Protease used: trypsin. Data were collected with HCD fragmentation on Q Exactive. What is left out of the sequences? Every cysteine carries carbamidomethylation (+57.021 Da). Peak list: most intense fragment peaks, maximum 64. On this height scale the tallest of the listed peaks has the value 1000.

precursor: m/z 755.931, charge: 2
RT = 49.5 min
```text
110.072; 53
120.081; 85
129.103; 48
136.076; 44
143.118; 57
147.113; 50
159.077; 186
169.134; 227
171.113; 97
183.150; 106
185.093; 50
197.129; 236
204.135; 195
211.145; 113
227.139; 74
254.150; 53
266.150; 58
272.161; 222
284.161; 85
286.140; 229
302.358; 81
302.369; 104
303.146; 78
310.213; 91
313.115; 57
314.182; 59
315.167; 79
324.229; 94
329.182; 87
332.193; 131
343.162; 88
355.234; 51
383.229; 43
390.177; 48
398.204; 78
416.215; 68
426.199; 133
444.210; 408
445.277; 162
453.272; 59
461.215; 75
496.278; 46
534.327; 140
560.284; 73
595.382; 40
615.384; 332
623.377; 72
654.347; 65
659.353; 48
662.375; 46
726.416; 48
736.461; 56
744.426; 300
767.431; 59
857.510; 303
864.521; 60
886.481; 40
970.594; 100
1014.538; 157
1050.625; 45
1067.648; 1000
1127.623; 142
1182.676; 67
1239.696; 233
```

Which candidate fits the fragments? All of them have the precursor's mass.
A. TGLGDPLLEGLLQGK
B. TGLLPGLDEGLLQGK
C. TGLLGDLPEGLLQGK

The answer is A.

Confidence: 0.99
Fragment assignments: 147.11: y1, 204.14: y2, 332.19: y3, 445.28: y4, 615.38: y6, 744.43: y7, 857.51: y8, 970.59: y9, 1067.65: y10, 534.33: y10 2+, 1182.68: y11, 1239.70: y12, 159.08: b2, 272.16: b3, 329.18: b4, 444.21: b5, 654.35: b7, 767.43: b8, 129.10: y1-H2O, 314.18: y3-H2O, 315.17: y3-NH3, 726.42: y7-H2O, 1050.63: y10-NH3, 254.15: b3-H2O, 426.20: b5-H2O, 416.22: a5, 143.12: internal GL-CO, 171.11: internal GL, 183.15: internal PL-CO, 211.15: internal PL, 286.14: internal LGD, 324.23: internal PLL, 343.16: internal GLGD, 355.23: internal LLQ, 453.27: internal PLLE, 623.38: internal PLLEGL